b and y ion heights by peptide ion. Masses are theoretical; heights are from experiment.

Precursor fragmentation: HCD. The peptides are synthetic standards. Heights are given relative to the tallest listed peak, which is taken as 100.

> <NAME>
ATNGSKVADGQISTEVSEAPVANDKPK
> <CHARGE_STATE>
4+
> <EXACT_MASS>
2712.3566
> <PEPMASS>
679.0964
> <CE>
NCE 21
peak | M/Z | Int. | Annotation
1 | 173.092 | 14 | b2
2 | 515.252 | 29 | b11^2+
3 | 742.883 | 29 | y14^2+
4 | 786.399 | 100 | y15^2+
5 | 842.941 | 43 | y16^2+
6 | 847.765 | 43 | y25^3+
7 | 1029.496 | 29 | b11
END

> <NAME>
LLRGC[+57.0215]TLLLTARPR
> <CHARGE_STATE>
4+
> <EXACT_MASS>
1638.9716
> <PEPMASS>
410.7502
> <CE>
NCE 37
peak | M/Z | Int. | Annotation
1 | 175.119 | 46 | y1
2 | 227.175 | 21 | b2
3 | 250.159 | 7 | y4^2+
4 | 272.172 | 29 | y2
5 | 300.682 | 25 | y5^2+
6 | 357.224 | 62 | y6^2+
7 | 383.277 | 9 | b3
8 | 413.767 | 100 | y7^2+
9 | 428.273 | 4 | y3
10 | 440.298 | 5 | b4
11 | 470.309 | 27 | y8^2+
12 | 471.942 | 21 | y12^3+
13 | 499.310 | 11 | y4
14 | 509.636 | 54 | y13^3+
15 | 520.832 | 5 | y9^2+
16 | 600.358 | 41 | y5
17 | 600.848 | 2 | y10^2+
18 | 629.358 | 26 | y11^2+
19 | 701.376 | 42 | b6
20 | 713.442 | 21 | y6
21 | 814.460 | 17 | b7
22 | 826.526 | 6 | y7
END

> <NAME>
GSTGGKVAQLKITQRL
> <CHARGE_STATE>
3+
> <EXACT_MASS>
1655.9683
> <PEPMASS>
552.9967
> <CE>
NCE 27
peak | M/Z | Int. | Annotation
1 | 379.748 | 20 | y6^2+
2 | 517.309 | 60 | y4
3 | 570.840 | 20 | b12^2+
4 | 585.372 | 20 | y10^2+
5 | 630.393 | 100 | y5
6 | 677.930 | 40 | y12^2+
7 | 706.441 | 80 | y13^2+
8 | 756.965 | 40 | y14^2+
9 | 758.488 | 20 | y6
10 | 899.495 | 20 | b10
END

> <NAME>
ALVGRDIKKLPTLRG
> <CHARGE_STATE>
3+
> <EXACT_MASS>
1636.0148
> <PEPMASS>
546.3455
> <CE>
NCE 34
peak | M/Z | Int. | Annotation
1 | 185.128 | 11 | b2
2 | 232.140 | 1 | y2
3 | 272.166 | 11 | y5^2+
4 | 284.197 | 2 | b3
5 | 328.708 | 2 | y6^2+
6 | 345.224 | 3 | y3
7 | 392.756 | 3 | y7^2+
8 | 446.272 | 6 | y4
9 | 456.803 | 3 | y8^2+
10 | 491.314 | 11 | b9^2+
11 | 513.345 | 4 | y9^2+
12 | 543.325 | 100 | y5
13 | 547.856 | 37 | b10^2+
14 | 612.346 | 21 | b6
15 | 656.409 | 25 | y6
16 | 677.420 | 11 | y12^2+
17 | 725.430 | 6 | b7
18 | 726.954 | 22 | y13^2+
19 | 783.496 | 3 | y14^2+
20 | 784.504 | 13 | y7
21 | 853.525 | 22 | b8
22 | 981.620 | 3 | b9
END

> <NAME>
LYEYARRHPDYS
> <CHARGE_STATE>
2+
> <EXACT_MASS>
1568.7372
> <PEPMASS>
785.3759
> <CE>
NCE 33
peak | M/Z | Int. | Annotation
1 | 269.113 | 3 | y2
2 | 277.155 | 7 | b2
3 | 406.197 | 3 | b3
4 | 476.754 | 3 | b7^2+
5 | 481.193 | 9 | y4
6 | 545.283 | 6 | b8^2+
7 | 582.781 | 12 | y9^2+
8 | 618.252 | 4 | y5
9 | 647.302 | 2 | y10^2+
10 | 651.323 | 100 | b10^2+
11 | 728.834 | 2 | y11^2+
12 | 732.855 | 5 | b11^2+
13 | 774.353 | 3 | y6
14 | 796.399 | 3 | b6
15 | 952.500 | 3 | b7
END